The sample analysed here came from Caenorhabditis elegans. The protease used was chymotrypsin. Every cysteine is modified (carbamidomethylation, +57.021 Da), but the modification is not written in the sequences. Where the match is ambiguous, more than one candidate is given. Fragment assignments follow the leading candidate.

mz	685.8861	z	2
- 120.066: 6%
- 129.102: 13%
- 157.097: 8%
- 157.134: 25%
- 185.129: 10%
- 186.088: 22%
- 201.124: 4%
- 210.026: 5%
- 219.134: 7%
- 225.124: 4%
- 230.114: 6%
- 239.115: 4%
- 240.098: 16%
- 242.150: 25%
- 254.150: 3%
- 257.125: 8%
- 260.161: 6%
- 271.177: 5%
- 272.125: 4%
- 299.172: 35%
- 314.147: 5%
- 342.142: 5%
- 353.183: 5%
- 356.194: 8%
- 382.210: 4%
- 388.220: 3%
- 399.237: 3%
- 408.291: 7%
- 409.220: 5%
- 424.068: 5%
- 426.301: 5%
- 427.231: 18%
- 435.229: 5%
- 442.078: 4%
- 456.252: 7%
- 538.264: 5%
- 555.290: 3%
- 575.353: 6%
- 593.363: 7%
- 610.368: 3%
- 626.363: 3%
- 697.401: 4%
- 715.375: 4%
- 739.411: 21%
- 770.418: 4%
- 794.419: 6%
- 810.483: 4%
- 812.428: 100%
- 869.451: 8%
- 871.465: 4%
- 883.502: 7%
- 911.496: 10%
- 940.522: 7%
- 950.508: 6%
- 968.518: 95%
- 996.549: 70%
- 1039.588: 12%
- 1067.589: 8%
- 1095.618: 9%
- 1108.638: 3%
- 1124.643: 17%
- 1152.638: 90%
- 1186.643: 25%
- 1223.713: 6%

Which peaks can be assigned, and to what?
- 120.066: y1+
- 157.134: a2+
- 185.129: b2+
- 201.124: y2-H2O+
- 219.134: y2+
- 272.125: internal DVG
- 610.368: b6+
- 626.363: b13++
- 810.483: b8+
- 996.549: b10+
- 1095.618: b11+
- 1124.643: a12+
- 1152.638: b12+
- 1186.643: y12+

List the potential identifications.
ALPTARVTADVGVT
Confidence: very strong, 99%